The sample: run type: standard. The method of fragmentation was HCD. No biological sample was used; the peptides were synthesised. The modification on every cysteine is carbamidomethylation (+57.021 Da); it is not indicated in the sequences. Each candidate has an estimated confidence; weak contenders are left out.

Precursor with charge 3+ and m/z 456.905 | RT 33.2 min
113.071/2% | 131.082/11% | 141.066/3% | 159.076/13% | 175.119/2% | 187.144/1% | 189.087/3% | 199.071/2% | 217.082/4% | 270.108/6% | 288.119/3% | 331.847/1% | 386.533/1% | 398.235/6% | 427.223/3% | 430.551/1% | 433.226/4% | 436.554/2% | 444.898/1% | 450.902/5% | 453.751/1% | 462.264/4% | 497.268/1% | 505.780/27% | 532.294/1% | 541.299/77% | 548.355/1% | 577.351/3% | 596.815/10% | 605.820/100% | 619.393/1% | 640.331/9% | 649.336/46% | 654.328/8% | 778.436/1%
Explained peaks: 175.119 = y1 +R; 398.235 = y6(2+); 462.264 = y7(2+) +Q; 505.780 = y8(2+) +S; 541.299 = y9(2+) +A; 605.820 = y10(2+) +E; 649.336 = y11(2+) +S; 433.226 = y11(3+); 159.076 = b2 +AS; 288.119 = b3 +E; 778.436 = y6-NH3; 453.751 = y7-NH3(2+); 497.268 = y8-NH3(2+); 532.294 = y9-H2O(2+); 596.815 = y10-H2O(2+); 640.331 = y11-H2O(2+); 141.066 = b2-H2O; 270.108 = b3-H2O; 131.082 = a2; 450.902 = prec-H2O(3+); 189.087 = int(SE-CO); 199.071 = int(SE-H2O); 217.082 = int(SE)
Candidate: ASEASQGFRFLR
Reliability: near certain, 99%
Alternatives: none in contention
Modifications: none | Elemental formula: C60H93N19O18 | Calculated monoisotopic mass: 1367.6946 Da | Precursor neutral mass: 1367.693 Da